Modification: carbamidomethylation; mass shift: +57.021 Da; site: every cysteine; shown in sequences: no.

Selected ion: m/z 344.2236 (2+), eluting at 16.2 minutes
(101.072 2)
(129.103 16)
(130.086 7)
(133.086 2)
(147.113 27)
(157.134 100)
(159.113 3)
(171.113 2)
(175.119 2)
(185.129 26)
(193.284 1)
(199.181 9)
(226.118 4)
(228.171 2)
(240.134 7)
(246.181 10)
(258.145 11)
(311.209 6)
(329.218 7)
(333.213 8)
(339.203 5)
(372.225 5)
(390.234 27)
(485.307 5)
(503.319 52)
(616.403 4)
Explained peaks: 147.11 y1 +K, 246.18 y2 +V, 333.21 y3 +S, 390.23 y4 +G, 503.32 y5 +L, 616.40 y6 +L, 185.13 b2 +AL, 129.10 y1-H2O, 130.09 y1-NH3, 228.17 y2-H2O, 372.23 y4-H2O, 485.31 y5-H2O, 157.13 a2, 171.11 internal-LG, 240.13 internal-LGS-H2O, 258.15 internal-LGS
Likeliest peptide: ALLGSVK 99%
PTMs: none | Calculated mass: 686.4327 Da | Precursor error: -0.0 ppm | Explained intensity: 88% | Cleavages seen: 6 of 6 | Protein match: 116 kDa U5 small nuclear ribonucleoprotein component (EFTUD2, Q15029) | Location: 757-763 | Neutral mass: 686.433 Da | Order not shown by the fragments: none

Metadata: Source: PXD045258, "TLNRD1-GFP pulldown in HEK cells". The biological source of the sample is Homo sapiens. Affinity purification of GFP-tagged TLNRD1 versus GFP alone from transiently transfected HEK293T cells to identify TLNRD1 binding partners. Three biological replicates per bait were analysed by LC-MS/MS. Protein cleavage by trypsin. The mass spectrometer used was Orbitrap Fusion Lumos, with HCD as the fragmentation method.